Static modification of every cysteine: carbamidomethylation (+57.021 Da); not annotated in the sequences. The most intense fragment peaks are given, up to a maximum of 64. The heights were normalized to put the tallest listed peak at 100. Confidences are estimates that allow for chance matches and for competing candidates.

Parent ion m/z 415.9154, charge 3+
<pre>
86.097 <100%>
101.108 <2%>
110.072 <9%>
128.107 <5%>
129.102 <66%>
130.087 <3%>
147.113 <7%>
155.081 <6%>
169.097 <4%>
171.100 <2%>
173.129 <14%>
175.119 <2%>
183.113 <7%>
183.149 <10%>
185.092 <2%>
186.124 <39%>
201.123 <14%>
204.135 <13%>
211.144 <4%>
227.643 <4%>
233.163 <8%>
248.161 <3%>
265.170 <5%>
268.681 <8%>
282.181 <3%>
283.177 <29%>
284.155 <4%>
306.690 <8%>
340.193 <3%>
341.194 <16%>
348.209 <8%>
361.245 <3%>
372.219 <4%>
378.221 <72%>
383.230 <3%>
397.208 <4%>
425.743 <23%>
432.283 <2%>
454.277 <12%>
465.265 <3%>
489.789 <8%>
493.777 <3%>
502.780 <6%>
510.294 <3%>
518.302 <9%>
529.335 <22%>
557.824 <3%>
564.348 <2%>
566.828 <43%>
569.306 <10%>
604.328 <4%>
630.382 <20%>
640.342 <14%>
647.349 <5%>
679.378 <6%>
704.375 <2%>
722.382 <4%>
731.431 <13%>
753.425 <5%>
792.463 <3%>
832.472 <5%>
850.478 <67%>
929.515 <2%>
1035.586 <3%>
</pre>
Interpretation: LPGKPLADIHGK
Chance of being right: 99%
Could also be: none
Calculated mass: 1244.7241 Da | Error: +0.2 ppm | Matched intensity: 76% | Backbone bonds with an ion: 11 of 11 | Taxon: Photorhabdus laumondii | Observed mass: 1244.724 Da | Order taken from the database: none
Annotated peaks: 147.113 [y1]; 204.135 [y2]; 341.194 [y3]; 171.100 [y3 2+]; 454.277 [y4]; 227.643 [y4 2+]; 569.306 [y5]; 640.342 [y6]; 753.425 [y7]; 850.478 [y8]; 425.743 [y8 2+]; 489.789 [y9 2+]; 1035.586 [y10]; 518.302 [y10 2+]; 566.828 [y11 2+]; 378.221 [y11 3+]; 211.144 [b2]; 792.463 [b8]; 129.102 [y1-H2O]; 130.087 [y1-NH3]; 186.124 [y2-H2O]; 832.472 [y8-H2O]; 557.824 [y11-H2O 2+]; 183.149 [a2]; 155.081 [int(PG)]; 282.181 [int(PLA)]; 283.177 [int(PGK)]; 397.208 [int(PLAD)]; 510.294 [int(PLADI)]; 564.348 [int(PGKPLA)]; 647.349 [int(PLADIH)]; 86.097 [Imm-L/I]; 101.108 [Imm-K]; 110.072 [Imm-H]

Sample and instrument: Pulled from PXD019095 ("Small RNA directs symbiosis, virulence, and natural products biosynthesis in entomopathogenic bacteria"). The biological source of the sample is Photorhabdus laumondii. Protease: trypsin. Acquisition instrument: Q Exactive.